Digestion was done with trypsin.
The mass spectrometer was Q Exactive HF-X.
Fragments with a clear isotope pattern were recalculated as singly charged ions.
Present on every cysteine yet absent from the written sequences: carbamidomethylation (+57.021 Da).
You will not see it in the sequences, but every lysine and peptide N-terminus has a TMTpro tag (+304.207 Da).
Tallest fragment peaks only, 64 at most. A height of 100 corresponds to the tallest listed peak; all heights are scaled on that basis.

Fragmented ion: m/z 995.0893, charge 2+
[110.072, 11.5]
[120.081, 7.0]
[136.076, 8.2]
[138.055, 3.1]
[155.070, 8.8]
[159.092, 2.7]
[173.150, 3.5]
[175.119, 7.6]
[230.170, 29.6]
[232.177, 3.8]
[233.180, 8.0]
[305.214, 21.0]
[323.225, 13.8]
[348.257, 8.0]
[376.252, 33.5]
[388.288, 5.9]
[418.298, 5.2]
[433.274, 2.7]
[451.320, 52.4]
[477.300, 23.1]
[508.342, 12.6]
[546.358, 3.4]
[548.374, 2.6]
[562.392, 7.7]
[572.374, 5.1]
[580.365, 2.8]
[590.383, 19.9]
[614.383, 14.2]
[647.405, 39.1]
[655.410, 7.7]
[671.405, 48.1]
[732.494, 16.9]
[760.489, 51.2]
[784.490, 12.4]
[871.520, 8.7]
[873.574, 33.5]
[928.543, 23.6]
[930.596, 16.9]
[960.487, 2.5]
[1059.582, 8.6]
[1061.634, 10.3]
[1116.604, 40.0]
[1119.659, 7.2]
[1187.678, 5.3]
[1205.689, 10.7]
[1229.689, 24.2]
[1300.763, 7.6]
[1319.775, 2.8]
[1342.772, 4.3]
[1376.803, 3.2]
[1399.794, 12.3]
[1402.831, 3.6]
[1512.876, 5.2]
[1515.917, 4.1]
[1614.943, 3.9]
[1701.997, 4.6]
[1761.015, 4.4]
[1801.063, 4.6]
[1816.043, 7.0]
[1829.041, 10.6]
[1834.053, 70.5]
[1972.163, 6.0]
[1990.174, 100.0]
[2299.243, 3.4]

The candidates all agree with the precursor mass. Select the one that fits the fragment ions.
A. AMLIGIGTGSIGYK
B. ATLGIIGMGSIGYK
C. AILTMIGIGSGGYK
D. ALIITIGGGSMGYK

B fits best. b and y ions with a match: 9 for A, 21 for B, 4 for C and 4 for D.

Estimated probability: 99%
Fragment matches:
mz,ion
451.32,y1
760.49,b5
671.41,y3
1116.60,y8
647.41,b4
376.25,b1
873.57,b6
1229.69,y9
928.54,y6
477.30,b2
305.21,whole tag
590.38,b3
732.49,a5
930.60,b7
614.38,y2
784.49,y4
1399.79,y11
1205.69,b10
1061.63,b8
871.52,y5
1059.58,y7
136.08,imm(Y)
348.26,a1
562.39,a3
1300.76,b11-H2O
1187.68,b10-H2O
1512.88,y12
572.37,b3-H2O
1342.77,y10